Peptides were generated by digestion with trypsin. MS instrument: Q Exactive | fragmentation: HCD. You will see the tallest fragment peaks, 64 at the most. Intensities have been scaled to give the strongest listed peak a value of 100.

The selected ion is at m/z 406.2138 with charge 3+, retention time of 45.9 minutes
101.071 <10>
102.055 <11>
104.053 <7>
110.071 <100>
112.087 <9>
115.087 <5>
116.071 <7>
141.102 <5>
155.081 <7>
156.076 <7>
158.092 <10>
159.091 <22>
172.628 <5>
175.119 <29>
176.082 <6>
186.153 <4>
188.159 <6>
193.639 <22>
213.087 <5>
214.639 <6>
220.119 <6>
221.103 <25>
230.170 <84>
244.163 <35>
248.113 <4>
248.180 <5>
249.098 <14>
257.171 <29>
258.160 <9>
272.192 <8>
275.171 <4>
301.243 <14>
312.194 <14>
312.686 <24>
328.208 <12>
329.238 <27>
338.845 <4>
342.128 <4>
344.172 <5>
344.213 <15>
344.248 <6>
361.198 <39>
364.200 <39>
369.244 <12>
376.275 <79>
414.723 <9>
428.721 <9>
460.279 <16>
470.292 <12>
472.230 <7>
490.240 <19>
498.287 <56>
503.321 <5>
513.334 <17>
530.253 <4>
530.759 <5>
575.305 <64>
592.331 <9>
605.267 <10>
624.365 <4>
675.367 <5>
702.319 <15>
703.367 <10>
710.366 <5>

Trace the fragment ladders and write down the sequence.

The precursor ion (m/z 406.2138, charge 3+) has a neutral mass of 1215.620 Da.

y ladder as read from the C-terminus, with water plus a proton (19.018) as the base:
y1 175.119: +156.101 = R
y2 361.198: +186.079 = W
y3 490.240: +129.042 = E
y4 605.267: +115.027 = D
y5 702.319: +97.052 = P
MH+ minus the last y ion: 514.31 = tentatively E + R, or V + W, after taking off the terminal +229.16, order unknown

Reading, N- to C-terminus: <514.31>PDEWR (unresolved stretches are given as masses).

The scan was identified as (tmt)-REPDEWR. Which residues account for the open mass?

Gap 514.31 -> (tmt)-RE (514.307)
Whole peptide: calculated 1215.620 Da, measured 1215.620.

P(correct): 0.99
Fragment assignments:
- 102.055: immonium E
- 112.087: immonium R-NH3
- 158.092: y1-NH3
- 159.091: immonium W
- 175.119: y1
- 193.639: b1^2
- 230.170: intact tag
- 258.160: b2^2
- 342.128: internal-EPD
- 344.172: y2-NH3
- 361.198: y2
- 364.200: b4^2
- 428.721: b5^2
- 472.230: y3-H2O
- 490.240: y3
- 498.287: b2-NH3
- 605.267: y4
- 702.319: y5
- 710.366: b4-NH3